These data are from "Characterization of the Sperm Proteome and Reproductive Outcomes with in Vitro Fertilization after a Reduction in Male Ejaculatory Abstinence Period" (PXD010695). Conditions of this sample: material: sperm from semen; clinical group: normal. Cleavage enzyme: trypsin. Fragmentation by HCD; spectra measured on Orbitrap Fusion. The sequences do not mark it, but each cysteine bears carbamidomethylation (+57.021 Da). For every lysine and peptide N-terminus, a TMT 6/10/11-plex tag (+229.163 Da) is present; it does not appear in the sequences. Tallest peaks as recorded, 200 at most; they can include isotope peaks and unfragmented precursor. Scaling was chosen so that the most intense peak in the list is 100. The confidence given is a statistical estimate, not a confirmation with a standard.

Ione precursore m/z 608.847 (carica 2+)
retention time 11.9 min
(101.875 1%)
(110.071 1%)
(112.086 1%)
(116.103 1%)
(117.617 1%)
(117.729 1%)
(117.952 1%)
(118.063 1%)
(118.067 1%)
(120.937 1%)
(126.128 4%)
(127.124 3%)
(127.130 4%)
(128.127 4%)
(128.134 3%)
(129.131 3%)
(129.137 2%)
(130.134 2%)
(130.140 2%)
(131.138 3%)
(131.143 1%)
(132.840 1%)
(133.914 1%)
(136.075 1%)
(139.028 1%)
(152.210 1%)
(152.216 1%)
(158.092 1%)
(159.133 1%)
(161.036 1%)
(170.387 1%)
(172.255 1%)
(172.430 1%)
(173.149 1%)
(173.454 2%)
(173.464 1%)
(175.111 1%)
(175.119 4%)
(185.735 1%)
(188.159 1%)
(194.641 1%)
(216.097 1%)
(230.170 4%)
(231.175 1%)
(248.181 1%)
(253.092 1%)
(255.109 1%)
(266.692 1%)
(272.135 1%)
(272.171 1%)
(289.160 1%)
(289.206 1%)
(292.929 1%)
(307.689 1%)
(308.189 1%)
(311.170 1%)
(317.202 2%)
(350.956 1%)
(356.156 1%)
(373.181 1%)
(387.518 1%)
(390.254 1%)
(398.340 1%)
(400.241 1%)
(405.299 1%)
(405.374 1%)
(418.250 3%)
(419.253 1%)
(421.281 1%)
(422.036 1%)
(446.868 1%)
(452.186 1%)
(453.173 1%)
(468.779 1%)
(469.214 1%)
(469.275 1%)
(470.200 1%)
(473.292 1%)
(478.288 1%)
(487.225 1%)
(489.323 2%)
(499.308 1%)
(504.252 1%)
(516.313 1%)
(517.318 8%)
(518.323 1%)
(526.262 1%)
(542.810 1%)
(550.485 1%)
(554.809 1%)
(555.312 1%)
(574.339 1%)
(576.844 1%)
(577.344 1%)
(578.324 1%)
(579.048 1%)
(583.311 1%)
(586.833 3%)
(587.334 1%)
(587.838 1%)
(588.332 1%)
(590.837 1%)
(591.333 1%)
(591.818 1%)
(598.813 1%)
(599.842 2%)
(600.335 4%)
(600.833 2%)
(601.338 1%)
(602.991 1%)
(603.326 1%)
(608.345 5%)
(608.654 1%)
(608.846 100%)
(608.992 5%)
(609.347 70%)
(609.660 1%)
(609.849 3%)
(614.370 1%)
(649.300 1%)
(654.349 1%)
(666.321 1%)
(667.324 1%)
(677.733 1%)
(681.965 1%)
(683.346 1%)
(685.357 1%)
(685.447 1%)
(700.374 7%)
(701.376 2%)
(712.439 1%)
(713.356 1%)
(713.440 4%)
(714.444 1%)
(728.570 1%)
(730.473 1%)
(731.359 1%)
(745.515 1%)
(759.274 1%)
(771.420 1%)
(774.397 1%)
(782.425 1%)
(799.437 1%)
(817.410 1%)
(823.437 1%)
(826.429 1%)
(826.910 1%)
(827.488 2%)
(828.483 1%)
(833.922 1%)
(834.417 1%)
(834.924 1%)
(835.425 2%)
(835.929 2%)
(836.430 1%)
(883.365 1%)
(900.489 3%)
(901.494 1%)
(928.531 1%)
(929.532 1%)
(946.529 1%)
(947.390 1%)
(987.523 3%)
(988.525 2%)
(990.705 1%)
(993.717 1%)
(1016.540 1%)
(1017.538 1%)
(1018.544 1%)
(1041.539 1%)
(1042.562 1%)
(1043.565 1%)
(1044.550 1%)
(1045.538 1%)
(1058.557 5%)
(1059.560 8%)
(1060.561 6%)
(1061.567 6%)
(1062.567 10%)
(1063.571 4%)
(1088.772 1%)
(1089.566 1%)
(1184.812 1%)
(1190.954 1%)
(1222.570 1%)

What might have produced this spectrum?
1) STVPVNTNR | 99%

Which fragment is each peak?
608.85 = precursor++, 609.35 = precursor++ iso1, 517.32 = b3, 700.37 = y6, 230.17 = cleaved tag, 175.12 = y1, 126.13 = reporter, 600.34 = precursor-NH3++, 127.13 = reporter, 128.13 = reporter, 713.44 = b5, 127.12 = reporter, 131.14 = reporter, 609.85 = precursor++ iso2, 418.25 = b2, 900.49 = y8, 128.13 = reporter, 129.13 = reporter, 130.13 = reporter, 599.84 = precursor-H2O++, 129.14 = reporter, 130.14 = reporter, 317.20 = b1, 701.38 = y6 iso1, 600.83 = precursor-NH3++ iso1, 489.32 = a3, 827.49 = b6, 799.44 = y7, 901.49 = y8 iso1, 683.35 = y6-NH3, 518.32 = b3 iso1, 272.14 = y2-NH3, 1042.56 = b8, 1043.57 = b8 iso1, 487.23 = y4-NH3, 928.53 = b7, 289.21 = a1, 714.44 = b5 iso1, 311.17 = int(PVN), 390.25 = a2, 158.09 = y1-NH3, 603.33 = y5, 216.10 = int(NT), 614.37 = b4, 289.16 = y2, 685.45 = a5, 499.31 = b3-H2O, 112.09 = R-NH3 immonium, 419.25 = b2 iso1, 929.53 = b7 iso1, 400.24 = b2-H2O, 504.25 = y4, 373.18 = y3-NH3, 601.34 = precursor-NH3++ iso2, 231.18 = cleaved tag iso1, 526.26 = int(PVNTN), 131.14 = reporter

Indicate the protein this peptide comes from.
Agrin (AGRN, O00468), residues 1966 to 1974.

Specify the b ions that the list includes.
b1, b2, b3, b4, b5, b6, b7 and b8.

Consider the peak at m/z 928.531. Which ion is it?
The identity of the m/z 928.531 peak is b7: the first 7 residues (STVPVNT), charge 1+.

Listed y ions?
y1, y2, y4, y5, y6, y7 and y8.